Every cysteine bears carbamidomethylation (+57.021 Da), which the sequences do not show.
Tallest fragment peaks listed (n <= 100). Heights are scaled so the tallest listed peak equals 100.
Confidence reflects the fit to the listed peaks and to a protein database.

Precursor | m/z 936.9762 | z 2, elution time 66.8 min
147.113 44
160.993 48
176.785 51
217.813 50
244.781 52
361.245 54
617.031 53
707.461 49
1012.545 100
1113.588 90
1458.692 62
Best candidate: LTISSEETTTTGQYTIK
Conf.: 90%
Lower-ranked matches: none
Chemical formula: C80H133N19O32; Calculated mass: 1871.9364 Da; Precursor error: +0.8 ppm; Intensity explained: 54%; Bond coverage: 5 of 16; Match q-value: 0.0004; From protein: Cell wall-binding protein YocH (yocH, O34669); Position in protein: 67-83; Species: Bacillus subtilis; Measured neutral mass: 1871.938 Da; Order not shown by the fragments: L1-S4, S5-E7, T9-Y14, T15-I16
Marked peaks: 147.11: y1, 361.25: y3, 1012.55: y9, 1113.59: y10, 1458.69: y13

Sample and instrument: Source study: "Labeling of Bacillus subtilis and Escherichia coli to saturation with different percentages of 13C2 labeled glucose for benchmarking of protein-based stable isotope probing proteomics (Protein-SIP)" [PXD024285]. The study covers Escherichia coli and Bacillus subtilis subsp. subtilis 6051-HGW. Sample conditions: strain: ATCC 6051; material: cells; medium: Bacillus minimal medium with glucose; treatment: glucose-2-13C labeling; dose: 0% 13C2 glucose (natural abundance). Proteolysis was carried out with trypsin. The instrument in this experiment was Q Exactive Plus; ions were fragmented by HCD.